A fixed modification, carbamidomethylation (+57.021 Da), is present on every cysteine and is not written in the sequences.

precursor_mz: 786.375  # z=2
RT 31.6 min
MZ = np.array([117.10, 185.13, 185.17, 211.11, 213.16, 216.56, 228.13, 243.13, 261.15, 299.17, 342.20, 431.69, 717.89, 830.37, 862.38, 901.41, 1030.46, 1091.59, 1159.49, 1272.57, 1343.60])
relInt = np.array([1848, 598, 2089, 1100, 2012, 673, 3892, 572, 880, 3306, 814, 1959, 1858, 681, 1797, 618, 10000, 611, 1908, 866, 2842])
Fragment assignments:
a2: 185.17
b2: 213.16
internal IE: 243.13
b3: 342.20
y8²⁺: 431.69
y8: 862.38
y10: 1030.46
Candidate: VIEEAPAPGMDDATR [fairly high]
Molecular formula: C65H106N18O25S
Calculated monoisotopic mass: 1570.7297 Da
Matched intensity: 47%
Neutral mass: 1570.735 Da

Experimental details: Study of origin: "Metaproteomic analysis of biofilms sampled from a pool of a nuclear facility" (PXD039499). Bead-beating extraction, short SDS-PAGE band, reduction and alkylation, trypsin digestion; nanoLC on C18, 60 min gradient, Q Exactive HF data-dependent top20. Recorded for this sample: organism: biofilm bacterial community (Sphingomonas, Caulobacter, Acidovorax); material: biofilm scraped from pool wall; setting: storage pool for radioactive materials in a nuclear facility. The peptides come from proteins digested with trypsin. The instrument used was Q Exactive HF.